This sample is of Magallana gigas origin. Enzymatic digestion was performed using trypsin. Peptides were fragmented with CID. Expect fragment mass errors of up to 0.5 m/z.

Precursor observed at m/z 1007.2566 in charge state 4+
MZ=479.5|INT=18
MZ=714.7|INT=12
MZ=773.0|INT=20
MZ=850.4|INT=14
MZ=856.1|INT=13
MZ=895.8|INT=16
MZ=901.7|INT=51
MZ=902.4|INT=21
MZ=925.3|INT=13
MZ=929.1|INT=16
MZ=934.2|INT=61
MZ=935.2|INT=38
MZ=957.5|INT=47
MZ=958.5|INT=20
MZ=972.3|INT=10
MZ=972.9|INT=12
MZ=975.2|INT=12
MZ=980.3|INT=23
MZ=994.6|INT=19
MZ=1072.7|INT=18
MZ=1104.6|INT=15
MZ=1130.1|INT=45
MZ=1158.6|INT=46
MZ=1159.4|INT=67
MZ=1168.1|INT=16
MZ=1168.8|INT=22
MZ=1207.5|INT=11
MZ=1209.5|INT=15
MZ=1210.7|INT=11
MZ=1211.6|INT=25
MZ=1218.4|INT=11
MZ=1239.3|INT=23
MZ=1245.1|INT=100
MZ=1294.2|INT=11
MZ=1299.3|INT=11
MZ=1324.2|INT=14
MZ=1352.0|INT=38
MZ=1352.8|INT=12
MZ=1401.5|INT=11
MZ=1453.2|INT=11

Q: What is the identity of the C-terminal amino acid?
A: K, lysine.

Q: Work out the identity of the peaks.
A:
y8 957.5
y19++ 1158.6
y20++ +T 1209.5
y23++ +GNN 1352.0
y23+++ 901.7
y24++ +V 1401.5
y25+++ +I 972.3
y27+++ +WD 1072.7
y30+++ +DGN 1168.1
b10-H2O 1207.5
y6 or y19+++ 773.0
b8-NH3 or y16++ 980.3
y9 or y28-H2O+++ 1104.6
y8 isotope 958.5

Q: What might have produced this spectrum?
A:
1. MYTEDGNWDIVGNNTPIFFIRDPILFPSFIHTQK: 99%